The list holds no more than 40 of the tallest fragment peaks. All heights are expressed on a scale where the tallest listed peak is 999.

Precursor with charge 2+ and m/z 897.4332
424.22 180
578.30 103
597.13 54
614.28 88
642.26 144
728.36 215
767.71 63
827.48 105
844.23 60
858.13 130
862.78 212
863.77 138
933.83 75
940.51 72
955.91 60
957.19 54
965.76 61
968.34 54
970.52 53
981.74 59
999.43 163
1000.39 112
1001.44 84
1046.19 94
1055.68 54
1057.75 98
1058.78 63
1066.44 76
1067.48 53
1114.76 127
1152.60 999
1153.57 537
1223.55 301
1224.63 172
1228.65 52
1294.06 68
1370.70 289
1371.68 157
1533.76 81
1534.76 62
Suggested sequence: M[Oxidation]LYFAPDLVFNEYR, near certain
Mods: oxidation on M1
Molecular formula: C85H120N18O23S
Calculated monoisotopic mass: 1792.8494 Da
Intensity explained: 64%
Bond coverage: 8 of 13
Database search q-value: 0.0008
Source protein: Androgen receptor (AR, P10275)
Measured neutral mass: 1792.852 Da
Residues the ladder does not order: M1-L2, F10-R14
Assigned peaks:
424.22 180 b(3)
578.30 103 unknown
597.13 54 unknown
614.28 88 a(5)
642.26 144 b(5)
728.36 215 y(5)
767.71 63 unknown
827.48 105 y(6)
844.23 60 unknown
858.13 130 unknown
862.78 212 unknown
863.77 138 unknown
933.83 75 unknown
940.51 72 y(7)
955.91 60 unknown
957.19 54 unknown
965.76 61 unknown
968.34 54 unknown
970.52 53 unknown
981.74 59 unknown
999.43 163 unknown
1000.39 112 unknown
1001.44 84 unknown
1046.19 94 unknown
1055.68 54 y(8)
1057.75 98 unknown
1058.78 63 unknown
1066.44 76 b(9)
1067.48 53 b(9) M+1
1114.76 127 unknown
1152.60 999 y(9)
1153.57 537 y(9) M+1
1223.55 301 y(10)
1224.63 172 y(10) M+1
1228.65 52 unknown
1294.06 68 unknown
1370.70 289 y(11)
1371.68 157 y(11) M+1
1533.76 81 y(12)
1534.76 62 y(12) M+1

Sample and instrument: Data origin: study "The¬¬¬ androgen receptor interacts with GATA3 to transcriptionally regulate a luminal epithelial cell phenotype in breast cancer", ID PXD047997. The sample derives from Homo sapiens. Recorded for this sample: material: breast cancer cell line chromatin; extract: chromatin immunoprecipitation (RIME). The digest was prepared with trypsin. Mass spectrometer: LTQ Orbitrap Velos. Fragmentation method: CID. Fragment tolerance: 0.5 m/z.